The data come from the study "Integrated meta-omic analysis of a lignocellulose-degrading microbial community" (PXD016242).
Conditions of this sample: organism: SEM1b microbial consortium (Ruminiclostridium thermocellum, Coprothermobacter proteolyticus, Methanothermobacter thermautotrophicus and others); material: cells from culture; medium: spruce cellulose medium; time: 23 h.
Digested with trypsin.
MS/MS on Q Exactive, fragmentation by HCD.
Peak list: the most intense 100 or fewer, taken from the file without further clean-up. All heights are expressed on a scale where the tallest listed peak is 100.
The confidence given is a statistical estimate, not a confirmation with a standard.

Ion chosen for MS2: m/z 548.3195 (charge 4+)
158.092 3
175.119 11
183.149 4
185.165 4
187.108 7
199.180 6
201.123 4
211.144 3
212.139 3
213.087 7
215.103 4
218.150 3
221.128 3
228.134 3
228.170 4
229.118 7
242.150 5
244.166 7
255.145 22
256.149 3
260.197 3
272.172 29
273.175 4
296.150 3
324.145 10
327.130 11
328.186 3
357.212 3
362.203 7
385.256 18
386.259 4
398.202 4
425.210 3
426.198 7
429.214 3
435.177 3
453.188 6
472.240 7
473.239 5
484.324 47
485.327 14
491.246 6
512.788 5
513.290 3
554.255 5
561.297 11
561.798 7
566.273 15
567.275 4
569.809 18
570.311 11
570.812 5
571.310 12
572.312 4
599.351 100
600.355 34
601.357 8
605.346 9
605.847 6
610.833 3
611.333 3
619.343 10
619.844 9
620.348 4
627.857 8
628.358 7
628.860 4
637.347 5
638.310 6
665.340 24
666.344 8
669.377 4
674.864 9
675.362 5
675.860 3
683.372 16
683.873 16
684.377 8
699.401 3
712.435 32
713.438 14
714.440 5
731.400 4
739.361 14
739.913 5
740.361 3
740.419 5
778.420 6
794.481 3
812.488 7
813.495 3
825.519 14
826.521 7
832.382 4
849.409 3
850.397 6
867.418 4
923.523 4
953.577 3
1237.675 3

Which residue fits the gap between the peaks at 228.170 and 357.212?
They sit 129.042 apart, and that matches glutamate (E) (residue mass 129.043).

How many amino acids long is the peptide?
Peptide length = 19 residues.

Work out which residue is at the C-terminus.
The residue is arginine (R).

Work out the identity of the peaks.
599.351 → y5+
484.324 → y4+
600.355 → y5+ isotope
712.435 → y6+
272.172 → y2+
255.145 → y2-NH3+
385.256 → y3+
569.809 → b10++
683.372 → b12++
683.873 → b12++ isotope
485.327 → y4+ isotope
825.519 → y7+
713.438 → y6+ isotope
571.310 → b5+
570.311 → b10++ isotope
327.130 → int(PDN)
175.119 → y1+
561.297 → b10-NH3++
619.343 → b11++
619.844 → b11++ isotope
674.864 → b12-NH3++
601.357 → y5+ 2nd isotope
684.377 → b12++ 2nd isotope
472.240 → b4+
561.798 → b10-NH3++ isotope
213.087 → int(PD)
812.488 → b7+
229.118 → int(VE)
426.198 → int(PDNV)
187.108 → int(DV-CO)
826.521 → y7+ isotope
675.362 → b12-NH3++ isotope
554.255 → int(PDNVQ)
512.788 → b9++
739.913 → b13++
570.812 → b10++ 2nd isotope
242.150 → int(QI)
714.440 → y6+ 2nd isotope
740.419 → b13++ isotope
201.123 → int(VE-CO)
215.103 → int(DV)
572.312 → b5+ isotope
386.259 → y3+ isotope
620.348 → b11++ 2nd isotope
273.175 → y2+ isotope
731.400 → b13-NH3++
228.170 → b2+
610.833 → b11-NH3++
328.186 → int(IDV)
699.401 → b6+
611.333 → b11-NH3++ isotope
813.495 → b7+ isotope
675.860 → b12-NH3++ 2nd isotope
228.134 → int(VQ)
256.149 → y2-NH3+ isotope
953.577 → y8+
513.290 → b9++ isotope
357.212 → b3+
211.144 → b2-NH3+
794.481 → b7-H2O+
158.092 → y1-NH3+
1237.675 → b11+

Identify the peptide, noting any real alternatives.
  KVEDVKLPDNVQIIDVIPR: 0.99

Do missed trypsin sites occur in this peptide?
2 missed: after K1 and K6.

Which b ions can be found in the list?
b2, b3, b4, b5, b6, b7, b9, b10, b11, b12 and b13.

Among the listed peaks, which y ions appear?
y1, y2, y3, y4, y5, y6, y7 and y8.

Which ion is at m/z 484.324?
m/z 484.324 is identified as y4+, representing the last 4 residues (VIPR), charge 1+.